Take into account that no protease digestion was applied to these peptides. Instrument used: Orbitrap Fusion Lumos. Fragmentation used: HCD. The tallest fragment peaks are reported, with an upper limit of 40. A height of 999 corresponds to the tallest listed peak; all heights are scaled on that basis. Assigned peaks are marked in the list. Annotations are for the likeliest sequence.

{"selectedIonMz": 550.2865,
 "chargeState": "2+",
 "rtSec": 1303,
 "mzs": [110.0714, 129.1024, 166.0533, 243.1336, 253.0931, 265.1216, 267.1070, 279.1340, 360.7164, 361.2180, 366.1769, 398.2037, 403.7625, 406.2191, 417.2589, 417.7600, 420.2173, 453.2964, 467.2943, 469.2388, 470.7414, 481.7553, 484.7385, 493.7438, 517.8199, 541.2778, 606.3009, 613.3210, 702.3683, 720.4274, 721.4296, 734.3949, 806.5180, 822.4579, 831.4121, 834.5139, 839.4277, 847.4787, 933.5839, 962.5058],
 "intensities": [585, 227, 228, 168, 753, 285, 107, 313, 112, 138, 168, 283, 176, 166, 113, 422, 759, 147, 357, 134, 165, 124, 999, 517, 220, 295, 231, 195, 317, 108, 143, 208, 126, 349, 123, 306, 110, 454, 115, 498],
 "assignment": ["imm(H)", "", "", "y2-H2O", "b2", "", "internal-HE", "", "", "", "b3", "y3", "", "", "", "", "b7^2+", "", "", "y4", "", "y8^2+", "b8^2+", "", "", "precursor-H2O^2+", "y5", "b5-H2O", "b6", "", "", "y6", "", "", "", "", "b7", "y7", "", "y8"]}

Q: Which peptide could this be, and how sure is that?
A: HDLKHAHEL, very strong

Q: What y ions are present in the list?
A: y3, y4, y5, y6, y7 and y8.